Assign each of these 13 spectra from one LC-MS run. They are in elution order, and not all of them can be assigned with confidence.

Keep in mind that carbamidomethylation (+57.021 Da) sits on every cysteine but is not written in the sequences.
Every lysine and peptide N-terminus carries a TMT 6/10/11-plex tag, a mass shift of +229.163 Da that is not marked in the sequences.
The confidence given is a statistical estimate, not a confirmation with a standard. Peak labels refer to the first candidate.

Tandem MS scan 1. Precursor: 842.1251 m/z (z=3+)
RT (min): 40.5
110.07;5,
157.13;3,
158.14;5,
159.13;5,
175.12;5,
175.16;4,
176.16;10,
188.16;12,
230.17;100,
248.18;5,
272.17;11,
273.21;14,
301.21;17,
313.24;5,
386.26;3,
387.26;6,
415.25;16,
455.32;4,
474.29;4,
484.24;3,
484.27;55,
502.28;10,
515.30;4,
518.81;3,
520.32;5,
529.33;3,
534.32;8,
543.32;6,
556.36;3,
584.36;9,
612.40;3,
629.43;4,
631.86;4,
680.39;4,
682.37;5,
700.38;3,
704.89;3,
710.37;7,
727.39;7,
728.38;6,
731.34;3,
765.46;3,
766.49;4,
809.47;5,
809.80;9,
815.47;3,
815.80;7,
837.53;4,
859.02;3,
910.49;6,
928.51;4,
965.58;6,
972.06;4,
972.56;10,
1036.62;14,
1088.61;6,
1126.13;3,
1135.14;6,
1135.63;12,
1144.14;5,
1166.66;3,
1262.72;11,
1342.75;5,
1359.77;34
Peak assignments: Imm-H = 110.07; y1 = 175.12; tag ion = 230.17; y2 = 272.17; a1 = 273.21; b1 = 301.21; a2 = 387.26; b2 = 415.25; int(KP) = 455.32; b3-98 = 484.27; y8^2 = 518.81; b6-98^2 = 534.32; int(PEK) = 584.36; y3-17 = 612.40; y3 = 629.43; y10^2 = 631.86; y11^2 = 680.39; b5-98 = 710.37; y4 = 766.49; parent-98^3 = 809.47; parent-98^3 13C = 809.80; y5 = 837.53; y12^2 = 859.02; y7 = 965.58; y14^2 = 972.06; y14^2 13C = 972.56; y8 = 1036.62; y10 = 1262.72; y11-17 = 1342.75; y11 = 1359.77
Peptide: ANS[+79.9663]PEKPPEAGAAHKPR
Est. probability: 0.99
Matched intensity: 69%; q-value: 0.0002; From protein: Leucine-rich repeat and WD repeat-containing protein 1 (LRWD1, Q9UFC0); Neutral mass: 2523.353 Da

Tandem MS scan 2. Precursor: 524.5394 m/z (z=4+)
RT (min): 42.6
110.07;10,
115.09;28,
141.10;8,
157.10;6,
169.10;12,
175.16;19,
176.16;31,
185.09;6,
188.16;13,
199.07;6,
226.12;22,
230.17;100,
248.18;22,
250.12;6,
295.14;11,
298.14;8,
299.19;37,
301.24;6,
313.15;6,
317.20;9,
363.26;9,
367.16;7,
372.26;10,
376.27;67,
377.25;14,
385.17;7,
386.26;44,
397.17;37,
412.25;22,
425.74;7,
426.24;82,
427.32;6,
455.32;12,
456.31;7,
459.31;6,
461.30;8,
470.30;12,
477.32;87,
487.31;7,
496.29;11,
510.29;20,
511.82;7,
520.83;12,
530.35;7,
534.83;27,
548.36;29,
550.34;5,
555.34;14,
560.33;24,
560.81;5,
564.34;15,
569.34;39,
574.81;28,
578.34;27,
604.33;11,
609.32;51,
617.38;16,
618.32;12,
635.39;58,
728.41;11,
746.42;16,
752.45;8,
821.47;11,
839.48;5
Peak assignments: int(PA-28) = 141.10; int(SP-28) = 157.10; int(PA) = 169.10; int(SP) = 185.09; int(PQ) = 226.12; tag ion = 230.17; int(SPQ-18) = 295.14; int(PAE) = 298.14; int(SPQ) = 313.15; y1 = 376.27; b3-98^2 = 377.25; int(PAES) = 385.17; b1 = 397.17; b3^2 = 426.24; int(PK-28) = 427.32; int(PK) = 455.32; y2-18 = 459.31; b5-98^2 = 461.30; y2 = 477.32; b5^2 = 510.29; y3-18 = 530.35; y3 = 548.36; b7-98^2 = 569.34; b6^2 = 574.81; b7-18^2 = 609.32; y4-18 = 617.38; b7^2 = 618.32; y4 = 635.39; y5-17 = 746.42; int(PKPAE) = 752.45; int(PKPAES) = 839.48
Peptide: S[+79.9663]PKPAESPQSATK
Est. probability: 0.98
Matched intensity: 62%; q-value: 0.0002; From protein: Zinc finger protein 318 (ZNF318, Q5VUA4); Neutral mass: 2094.128 Da

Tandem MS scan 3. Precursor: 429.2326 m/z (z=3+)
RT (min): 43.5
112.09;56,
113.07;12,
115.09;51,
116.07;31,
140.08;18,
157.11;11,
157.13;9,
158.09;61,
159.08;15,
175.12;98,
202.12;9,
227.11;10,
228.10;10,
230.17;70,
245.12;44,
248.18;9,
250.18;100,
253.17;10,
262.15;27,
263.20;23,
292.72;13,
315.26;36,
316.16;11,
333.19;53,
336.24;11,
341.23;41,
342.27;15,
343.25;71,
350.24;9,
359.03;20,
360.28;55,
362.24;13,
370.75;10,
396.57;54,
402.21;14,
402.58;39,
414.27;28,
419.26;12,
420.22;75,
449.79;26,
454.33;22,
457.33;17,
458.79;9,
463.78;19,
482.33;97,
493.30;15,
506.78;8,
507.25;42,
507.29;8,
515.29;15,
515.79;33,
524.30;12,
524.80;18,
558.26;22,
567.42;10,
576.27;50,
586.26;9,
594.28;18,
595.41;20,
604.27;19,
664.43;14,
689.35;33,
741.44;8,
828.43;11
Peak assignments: Imm-R-17 = 112.09; y1-18 = 157.11; y1-17 = 158.09; int(SA) = 159.08; y1 = 175.12; tag ion = 230.17; y2-17 = 245.12; b2^2 = 250.18; y2 = 262.15; a1 = 315.26; y3-17 = 316.16; y3 = 333.19; b4-98^2 = 341.23; b1 = 343.25; parent-98^3 = 396.57; y4-18 = 402.21; y4 = 420.22; b7-98^2 = 463.78; b2-17 = 482.33; y5 = 507.25; y6-98 = 576.27; b3-17 = 595.41; y7-98 = 689.35
Peptide: IRLS[+79.9663]SSASR
Est. probability: 0.99
Matched intensity: 61%; From protein: YTH domain-containing protein 1 (YTHDC1, Q96MU7); Neutral mass: 1284.676 Da

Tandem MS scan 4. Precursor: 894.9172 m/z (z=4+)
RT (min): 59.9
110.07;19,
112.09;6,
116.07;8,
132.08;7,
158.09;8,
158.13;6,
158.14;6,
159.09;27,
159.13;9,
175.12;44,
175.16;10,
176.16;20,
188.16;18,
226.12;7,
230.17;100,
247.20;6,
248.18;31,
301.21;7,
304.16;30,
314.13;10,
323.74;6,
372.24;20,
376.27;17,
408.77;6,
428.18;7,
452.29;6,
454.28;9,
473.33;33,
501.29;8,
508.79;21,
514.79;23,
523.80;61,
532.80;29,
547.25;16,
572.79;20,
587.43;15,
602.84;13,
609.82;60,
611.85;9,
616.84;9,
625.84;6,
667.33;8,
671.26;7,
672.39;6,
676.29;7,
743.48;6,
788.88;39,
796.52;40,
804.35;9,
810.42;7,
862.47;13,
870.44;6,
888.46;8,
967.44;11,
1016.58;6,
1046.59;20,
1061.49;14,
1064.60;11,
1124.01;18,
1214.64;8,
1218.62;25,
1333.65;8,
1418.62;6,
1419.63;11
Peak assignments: Imm-R-17 = 112.09; y1-17 = 158.09; Imm-W = 159.09; y1 = 175.12; tag ion = 230.17; y2 = 304.16; int(PTD) = 314.13; b3-98^2 = 372.24; int(PTDN) = 428.18; b6-98^2 = 523.80; y4 = 547.25; b6^2 = 572.79; b1 = 587.43; y8^2 = 609.82; b7-98^2 = 616.84; y9^2 = 667.33; int(PTDNQD) = 671.26; y5 = 676.29; b3-98 = 743.48; y11^2 = 788.88; y6 = 804.35; y14^2 = 967.44; b6-98 = 1046.59; y17^2 = 1124.01; y8 = 1218.62; y9 = 1333.65
Peptide: KSS[+79.9663]TSDWPTDNQDGWDGKQENEER
Est. probability: 0.70
Not ruled out: KS[+79.9663]STSDWPTDNQDGWDGKQENEER - 0.25
The site of the modification is ambiguous.
From protein: Histone acetyltransferase KAT6A (KAT6A, Q92794); Neutral mass: 3575.640 Da

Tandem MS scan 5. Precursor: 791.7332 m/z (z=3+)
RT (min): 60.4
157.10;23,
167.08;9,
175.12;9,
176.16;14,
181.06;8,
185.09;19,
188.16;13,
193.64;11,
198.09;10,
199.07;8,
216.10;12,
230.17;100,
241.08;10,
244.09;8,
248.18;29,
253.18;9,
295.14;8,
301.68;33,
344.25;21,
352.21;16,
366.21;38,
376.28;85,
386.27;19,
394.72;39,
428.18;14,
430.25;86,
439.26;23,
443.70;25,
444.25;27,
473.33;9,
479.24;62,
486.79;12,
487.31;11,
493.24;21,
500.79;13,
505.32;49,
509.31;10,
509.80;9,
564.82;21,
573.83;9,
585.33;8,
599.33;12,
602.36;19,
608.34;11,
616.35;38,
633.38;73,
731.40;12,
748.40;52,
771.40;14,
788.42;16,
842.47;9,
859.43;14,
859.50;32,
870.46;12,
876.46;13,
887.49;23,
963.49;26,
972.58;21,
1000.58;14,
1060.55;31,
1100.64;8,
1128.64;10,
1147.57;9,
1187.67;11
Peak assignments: int(GV) = 157.10; int(SP-18) = 167.08; int(SP) = 185.09; b1^2 = 193.64; int(QS-18) = 198.09; int(QS) = 216.10; tag ion = 230.17; int(QD) = 244.09; b3-98^2 = 301.68; b4-98^2 = 366.21; y1 = 376.28; b1 = 386.27; b5-98^2 = 394.72; int(PSQD) = 428.18; b5^2 = 443.70; b6-98^2 = 444.25; y2-18 = 487.31; b6^2 = 493.24; b7-98^2 = 500.79; y2 = 505.32; b8-98^2 = 564.82; b3-98 = 602.36; b9-98^2 = 608.34; y3-17 = 616.35; y3 = 633.38; b4-98 = 731.40; y4 = 748.40; b5-98 = 788.42; y5-17 = 859.43; y5 = 876.46; b6-98 = 887.49; y6 = 963.49; b7-98 = 1000.58; y7 = 1060.55; b8-98 = 1128.64; y8 = 1147.57
Peptide: RFS[+79.9663]EGVLQSPSQDQEK
Est. probability: 0.99
Matched intensity: 66%; From protein: 182 kDa tankyrase-1-binding protein (TNKS1BP1, Q9C0C2); Neutral mass: 2372.178 Da

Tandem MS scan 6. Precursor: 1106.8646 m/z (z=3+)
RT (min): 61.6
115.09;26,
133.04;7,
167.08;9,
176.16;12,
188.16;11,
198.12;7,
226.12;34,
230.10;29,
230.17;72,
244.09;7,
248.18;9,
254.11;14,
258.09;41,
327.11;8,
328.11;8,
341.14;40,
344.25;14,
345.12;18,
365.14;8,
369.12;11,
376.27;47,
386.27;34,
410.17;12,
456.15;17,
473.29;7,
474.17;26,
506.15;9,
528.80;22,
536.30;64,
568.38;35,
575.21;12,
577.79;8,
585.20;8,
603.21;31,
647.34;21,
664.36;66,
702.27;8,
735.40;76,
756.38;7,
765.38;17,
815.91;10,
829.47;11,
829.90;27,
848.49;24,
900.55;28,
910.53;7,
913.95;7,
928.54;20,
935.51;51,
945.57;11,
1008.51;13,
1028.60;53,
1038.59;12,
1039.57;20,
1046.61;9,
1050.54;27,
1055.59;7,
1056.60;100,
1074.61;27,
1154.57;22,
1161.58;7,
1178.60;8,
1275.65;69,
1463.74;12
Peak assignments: Imm-C(cam) = 133.04; int(QP-28) = 198.12; int(QP) = 226.12; int(PC-28) = 230.10; tag ion = 230.17; int(QD) = 244.09; int(PC) = 258.09; int(PCS-18) = 327.11; int(PQD) = 341.14; int(PCS) = 345.12; y1 = 376.27; b1 = 386.27; int(PCSE) = 474.17; int(CSEE) = 506.15; b8-98^2 = 528.80; y2 = 536.30; b3-98 = 568.38; b8^2 = 577.79; int(PCSEE) = 603.21; y3-17 = 647.34; y3 = 664.36; int(PCSEEV) = 702.27; y4 = 735.40; b12-98^2 = 765.38; b6-98 = 829.47; b13-98^2 = 829.90; y5 = 848.49; b7-98 = 928.54; y6 = 935.51; b7-18 = 1008.51; y7 = 1050.54; b8-98 = 1056.60; b8 = 1154.57; y8-17 = 1161.58; y8 = 1178.60; y9 = 1275.65; y11 = 1463.74
Peptide: RIS[+79.9663]SSSVQPCSEEVSTPQDSLAQCK
Est. probability: 0.35
Not ruled out: RISSS[+79.9663]SVQPCSEEVSTPQDSLAQCK - 0.30; RISS[+79.9663]SSVQPCSEEVSTPQDSLAQCK - 0.20; RISSSS[+79.9663]VQPCSEEVSTPQDSLAQCK - 0.10
The site of the modification is ambiguous.
From protein: Probable helicase with zinc finger domain (HELZ, P42694); Neutral mass: 3317.572 Da

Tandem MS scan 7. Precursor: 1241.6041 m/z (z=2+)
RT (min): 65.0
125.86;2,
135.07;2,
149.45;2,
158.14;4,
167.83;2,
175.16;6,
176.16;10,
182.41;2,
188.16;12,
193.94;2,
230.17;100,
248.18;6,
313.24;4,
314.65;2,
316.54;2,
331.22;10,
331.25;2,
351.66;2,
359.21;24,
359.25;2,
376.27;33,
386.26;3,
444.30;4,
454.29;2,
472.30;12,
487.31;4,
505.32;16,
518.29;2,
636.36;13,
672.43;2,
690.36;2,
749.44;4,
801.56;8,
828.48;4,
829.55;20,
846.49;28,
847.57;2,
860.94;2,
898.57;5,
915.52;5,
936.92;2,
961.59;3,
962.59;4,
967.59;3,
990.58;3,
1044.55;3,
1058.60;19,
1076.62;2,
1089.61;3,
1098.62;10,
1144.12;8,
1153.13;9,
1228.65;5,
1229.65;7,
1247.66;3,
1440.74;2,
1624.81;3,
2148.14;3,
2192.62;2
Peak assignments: tag ion = 230.17; a1 = 331.22; b1 = 359.21; y1-17 = 359.25; y1 = 376.27; a2 = 444.30; b2-18 = 454.29; b2 = 472.30; y2-18 = 487.31; y2 = 505.32; int(KC) = 518.29; y3 = 636.36; y4 = 749.44; a3 = 801.56; y5-18 = 828.48; b3 = 829.55; y5 = 846.49; y6-98 = 915.52; y7-98 = 1044.55; b5-98 = 1058.60; y9-98 = 1228.65
Peptide: EIKCS[+79.9663]PSES[+79.9663]PLMEK
Est. probability: 0.85
Not ruled out: EIKCSPS[+79.9663]ES[+79.9663]PLMEK - 0.15
The site of the modification is ambiguous.
Matched intensity: 69%; From protein: Sodium-dependent phosphate transporter 1 (SLC20A1, Q8WUM9); Neutral mass: 2481.194 Da

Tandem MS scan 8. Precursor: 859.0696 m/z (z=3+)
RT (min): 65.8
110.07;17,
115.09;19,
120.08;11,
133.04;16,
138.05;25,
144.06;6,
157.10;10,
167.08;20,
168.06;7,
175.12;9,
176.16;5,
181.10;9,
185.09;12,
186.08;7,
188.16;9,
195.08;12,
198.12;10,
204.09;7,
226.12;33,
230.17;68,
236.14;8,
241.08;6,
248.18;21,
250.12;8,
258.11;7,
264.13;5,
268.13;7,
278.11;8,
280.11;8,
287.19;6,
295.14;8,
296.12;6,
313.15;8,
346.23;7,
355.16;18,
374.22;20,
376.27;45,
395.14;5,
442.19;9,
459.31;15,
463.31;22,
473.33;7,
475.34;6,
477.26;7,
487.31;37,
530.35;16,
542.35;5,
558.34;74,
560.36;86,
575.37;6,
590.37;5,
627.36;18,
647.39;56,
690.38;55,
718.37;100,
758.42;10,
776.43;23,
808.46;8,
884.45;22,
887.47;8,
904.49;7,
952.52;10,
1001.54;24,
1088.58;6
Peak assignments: Imm-F = 120.08; Imm-C(cam) = 133.04; int(SP-28) = 157.10; int(SP-18) = 167.08; int(SP) = 185.09; int(PQ-28) = 198.12; int(PQ) = 226.12; tag ion = 230.17; int(QE) = 258.11; b1 = 287.19; int(SPQ-18) = 295.14; int(SPQ) = 313.15; a2 = 346.23; int(PQE) = 355.16; b2 = 374.22; y1 = 376.27; int(CFS) = 395.14; int(SPQE) = 442.19; a3 = 459.31; y2 = 463.31; b3 = 487.31; a4 = 530.35; y3-18 = 542.35; b4 = 558.34; y3 = 560.36; y4 = 647.39; a5 = 690.38; b5 = 718.37; y5-18 = 758.42; y5 = 776.43; b7-98 = 884.45; y6-17 = 887.47; y6 = 904.49; y7 = 1001.54; y8 = 1088.58
Peptide: GSLACPS[+79.9663]PTCFSPQESPSK
Est. probability: 0.95
Matched intensity: 76%; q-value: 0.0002; From protein: G protein-regulated inducer of neurite outgrowth 1 (GPRIN1, Q7Z2K8); Neutral mass: 2574.187 Da

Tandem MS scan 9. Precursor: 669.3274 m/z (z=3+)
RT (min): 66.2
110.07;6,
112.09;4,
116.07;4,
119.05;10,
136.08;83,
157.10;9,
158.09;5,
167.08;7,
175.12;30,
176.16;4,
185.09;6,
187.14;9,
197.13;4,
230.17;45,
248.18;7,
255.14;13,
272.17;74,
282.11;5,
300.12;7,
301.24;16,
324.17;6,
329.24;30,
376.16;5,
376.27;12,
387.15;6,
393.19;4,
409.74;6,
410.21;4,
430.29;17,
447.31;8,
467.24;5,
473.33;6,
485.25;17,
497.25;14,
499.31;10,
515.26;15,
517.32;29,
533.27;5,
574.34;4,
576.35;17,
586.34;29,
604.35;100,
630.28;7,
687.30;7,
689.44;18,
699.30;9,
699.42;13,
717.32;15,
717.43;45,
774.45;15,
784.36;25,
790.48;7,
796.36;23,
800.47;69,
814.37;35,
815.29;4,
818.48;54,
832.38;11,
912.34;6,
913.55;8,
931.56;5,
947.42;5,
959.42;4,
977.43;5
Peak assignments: Imm-R-17 = 112.09; Imm-Y = 136.08; int(PS-28) = 157.10; y1-17 = 158.09; int(PS-18) = 167.08; y1 = 175.12; int(PS) = 185.09; tag ion = 230.17; y2-17 = 255.14; y2 = 272.17; int(PSD-18) = 282.11; int(PSD) = 300.12; a1 = 301.24; b1 = 329.24; int(PSDS) = 387.15; b2 = 430.29; b3-18 = 499.31; y5-98 = 515.26; b3 = 517.32; a4 = 576.35; b4-18 = 586.34; b4 = 604.35; y6-98 = 630.28; a5 = 689.44; b5-18 = 699.42; y7-98 = 717.32; b5 = 717.43; a6 = 790.48; b6-18 = 800.47; y8-98 = 814.37; y7 = 815.29; b6 = 818.48; y8 = 912.34; b7-18 = 913.55; b7 = 931.56; y9-98 = 977.43
Peptide: VTSSITIYPSDSSS[+79.9663]PR
Est. probability: 0.75
Not ruled out: VTSSITIYPSDS[+79.9663]SSPR - 0.10; VTSSITIYPSDSS[+79.9663]SPR - 0.10
The site of the modification is ambiguous.
From protein: Leucine zipper protein 1 (LUZP1, Q86V48); Neutral mass: 2004.960 Da

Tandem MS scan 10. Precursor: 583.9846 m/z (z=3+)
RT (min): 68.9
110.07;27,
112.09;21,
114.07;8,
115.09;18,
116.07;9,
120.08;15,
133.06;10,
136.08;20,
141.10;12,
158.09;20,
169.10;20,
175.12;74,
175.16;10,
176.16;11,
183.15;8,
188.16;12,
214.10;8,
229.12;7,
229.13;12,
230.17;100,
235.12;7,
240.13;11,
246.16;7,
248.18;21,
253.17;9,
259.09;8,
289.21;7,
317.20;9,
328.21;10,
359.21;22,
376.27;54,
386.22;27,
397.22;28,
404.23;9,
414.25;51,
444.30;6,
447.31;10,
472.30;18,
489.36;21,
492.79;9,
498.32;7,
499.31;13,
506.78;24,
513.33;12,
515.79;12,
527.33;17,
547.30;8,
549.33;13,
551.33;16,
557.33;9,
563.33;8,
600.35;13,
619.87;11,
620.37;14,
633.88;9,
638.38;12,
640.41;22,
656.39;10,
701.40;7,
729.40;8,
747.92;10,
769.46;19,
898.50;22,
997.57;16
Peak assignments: Imm-R-17 = 112.09; y1-17 = 158.09; y1 = 175.12; y2-17 = 229.13; tag ion = 230.17; int(PAA) = 240.13; y2 = 246.16; a1 = 289.21; b1 = 317.20; b4-98^2 = 328.21; b2-98 = 386.22; y4-17 = 397.22; y4 = 414.25; b3-98 = 499.31; b7-98^2 = 506.78; y5 = 527.33; parent-98^3 = 551.33; b8-98^2 = 563.33; b9-98^2 = 619.87; b9-98^2 13C = 620.37; y11^2 = 633.88; y6 = 640.41; y7 = 769.46; y8 = 898.50; y9 = 997.57
Peptide: SS[+79.9663]IRVEEIIPAAR
Est. probability: 0.95
Matched intensity: 53%; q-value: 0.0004; From protein: Ubiquitin carboxyl-terminal hydrolase 24 (USP24, Q9UPU5); Neutral mass: 1748.932 Da

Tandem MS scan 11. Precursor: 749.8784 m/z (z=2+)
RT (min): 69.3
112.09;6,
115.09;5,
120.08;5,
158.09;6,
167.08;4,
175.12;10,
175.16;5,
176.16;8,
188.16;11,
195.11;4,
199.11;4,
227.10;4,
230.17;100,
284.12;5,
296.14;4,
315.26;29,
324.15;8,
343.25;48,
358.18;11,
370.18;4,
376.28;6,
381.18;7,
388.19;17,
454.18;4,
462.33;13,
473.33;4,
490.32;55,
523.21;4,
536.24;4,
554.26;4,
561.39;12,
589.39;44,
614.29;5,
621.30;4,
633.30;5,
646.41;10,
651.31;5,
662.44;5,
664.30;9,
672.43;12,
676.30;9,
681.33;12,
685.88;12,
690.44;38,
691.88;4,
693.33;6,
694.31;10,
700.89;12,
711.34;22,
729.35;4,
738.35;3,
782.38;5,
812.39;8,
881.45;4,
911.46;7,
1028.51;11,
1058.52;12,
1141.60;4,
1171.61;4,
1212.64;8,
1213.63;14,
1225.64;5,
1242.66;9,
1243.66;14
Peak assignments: Imm-R-17 = 112.09; Imm-F = 120.08; y1-17 = 158.09; y1 = 175.12; int(PP) = 195.11; int(TP) = 199.11; int(PE) = 227.10; tag ion = 230.17; int(PEG) = 284.12; a1 = 315.26; int(PPE) = 324.15; b1 = 343.25; int(PPEG) = 381.18; y4-98 = 388.19; a2 = 462.33; b2 = 490.32; a3 = 561.39; b3 = 589.39; y6-98 = 614.29; a4 = 662.44; b4-18 = 672.43; b4 = 690.44; parent-98^2 = 700.89; y7-98 = 711.34; y8-98 = 812.39; y9-98 = 911.46; y10-98 = 1058.52
Peptide: LFVTPPEGSS[+79.9663]R
Est. probability: 0.50
Not ruled out: LFVTPPEGS[+79.9663]SR - 0.50
The site of the modification is ambiguous.
From protein: Ensconsin (MAP7, Q14244); Neutral mass: 1497.742 Da

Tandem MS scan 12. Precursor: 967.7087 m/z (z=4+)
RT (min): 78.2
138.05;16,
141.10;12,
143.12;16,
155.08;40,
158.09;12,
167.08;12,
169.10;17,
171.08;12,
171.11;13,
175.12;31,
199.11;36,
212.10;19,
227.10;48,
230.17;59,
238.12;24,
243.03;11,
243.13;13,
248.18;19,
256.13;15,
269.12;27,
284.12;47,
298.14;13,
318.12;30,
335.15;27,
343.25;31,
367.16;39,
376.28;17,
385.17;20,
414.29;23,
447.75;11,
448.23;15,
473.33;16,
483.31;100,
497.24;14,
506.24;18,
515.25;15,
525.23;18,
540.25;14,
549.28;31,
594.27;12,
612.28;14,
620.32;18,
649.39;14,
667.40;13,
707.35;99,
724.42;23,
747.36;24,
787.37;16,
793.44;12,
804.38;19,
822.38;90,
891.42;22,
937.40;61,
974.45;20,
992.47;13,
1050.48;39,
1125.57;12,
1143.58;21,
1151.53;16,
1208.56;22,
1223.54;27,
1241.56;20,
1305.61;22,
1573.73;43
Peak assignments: int(AP-28) = 141.10; int(GL-28) = 143.12; int(PG) = 155.08; y1-17 = 158.09; int(AP) = 169.10; int(GL) = 171.11; y1 = 175.12; int(PE-28) = 199.11; int(PGG) = 212.10; int(PE) = 227.10; tag ion = 230.17; int(SAP-18) = 238.12; int(LE) = 243.13; int(SAP) = 256.13; int(PGGG) = 269.12; int(PEG) = 284.12; int(APE) = 298.14; y2-17 = 318.12; y2 = 335.15; b1 = 343.25; int(PEGT) = 385.17; b2 = 414.29; y3 = 448.23; b3-98 = 483.31; y4 = 549.28; y5 = 620.32; b5-98 = 667.40; y6 = 707.35; b6-98 = 724.42; b5-18 = 747.36; y16^2 = 787.37; b6-18 = 804.38; y7 = 822.38; b7-18 = 891.42; y8 = 937.40; b8-18 = 992.47; y9 = 1050.48; b11-98 = 1143.58; y10 = 1151.53; y11 = 1208.56; b11-18 = 1223.54; b11 = 1241.56; y12 = 1305.61; y16 = 1573.73
Peptide: LAS[+79.9663]PSGSTSSGLEVVAPEGTSAPGGGPGTLDDSATICR
Est. probability: 0.99
Matched intensity: 81%; From protein: Transcription intermediary factor 1-beta (TRIM28, Q13263); Neutral mass: 3866.806 Da

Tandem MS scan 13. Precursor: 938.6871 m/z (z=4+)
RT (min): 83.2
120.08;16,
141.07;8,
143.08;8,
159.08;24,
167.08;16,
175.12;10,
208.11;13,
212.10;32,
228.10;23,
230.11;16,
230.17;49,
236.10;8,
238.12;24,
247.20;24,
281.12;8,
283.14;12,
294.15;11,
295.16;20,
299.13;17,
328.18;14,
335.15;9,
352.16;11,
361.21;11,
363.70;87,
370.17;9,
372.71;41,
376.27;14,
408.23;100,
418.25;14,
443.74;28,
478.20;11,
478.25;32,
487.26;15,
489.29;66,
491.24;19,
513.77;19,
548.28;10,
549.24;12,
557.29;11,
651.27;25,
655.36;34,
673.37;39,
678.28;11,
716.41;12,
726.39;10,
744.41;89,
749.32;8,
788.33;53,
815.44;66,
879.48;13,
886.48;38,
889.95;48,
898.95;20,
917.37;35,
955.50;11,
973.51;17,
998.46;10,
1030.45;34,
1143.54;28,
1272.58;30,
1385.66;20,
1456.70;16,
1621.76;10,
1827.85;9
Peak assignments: int(SA-18) = 141.07; int(AA) = 143.08; int(SA) = 159.08; y1 = 175.12; int(SAA-18) = 212.10; int(SAA) = 230.11; tag ion = 230.17; int(PAGG) = 283.14; y2 = 335.15; b2 = 418.25; b3 = 489.29; y4 = 491.24; y5 = 651.27; b5-18 = 655.36; b5 = 673.37; a6 = 716.41; b6-18 = 726.39; b6 = 744.41; y6 = 788.33; b7 = 815.44; b8 = 886.48; y7 = 917.37; b9-18 = 955.50; b9 = 973.51; y19^2 = 998.46; y8 = 1030.45; y9 = 1143.54; y10 = 1272.58; y11 = 1385.66; y12 = 1456.70; y17 = 1827.85
Peptide: STAPSAAASAS[+79.9663]ASAAASSPAGGGAEALELLEHCGVCR
Est. probability: 0.55
Not ruled out: STAPSAAASASASAAASS[+79.9663]PAGGGAEALELLEHCGVCR - 0.25; STAPSAAASASAS[+79.9663]AAASSPAGGGAEALELLEHCGVCR - 0.10; STAPSAAASASASAAAS[+79.9663]SPAGGGAEALELLEHCGVCR - 0.05
The site of the modification is ambiguous.
From protein: Transcription intermediary factor 1-beta (TRIM28, Q13263); Neutral mass: 3750.719 Da

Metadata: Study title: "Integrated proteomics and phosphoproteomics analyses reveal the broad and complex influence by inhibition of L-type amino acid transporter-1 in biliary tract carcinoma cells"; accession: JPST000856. Source organism: Homo sapiens. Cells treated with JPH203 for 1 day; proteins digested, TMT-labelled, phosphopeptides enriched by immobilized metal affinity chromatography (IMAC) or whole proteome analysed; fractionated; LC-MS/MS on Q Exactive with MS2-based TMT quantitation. Experimental condition: strain: KKU-100; material: biliary tract cancer cells; extract: IMAC phosphopeptide enrichment. The proteins underwent trypsin digestion. For these measurements the instrument was Q Exactive.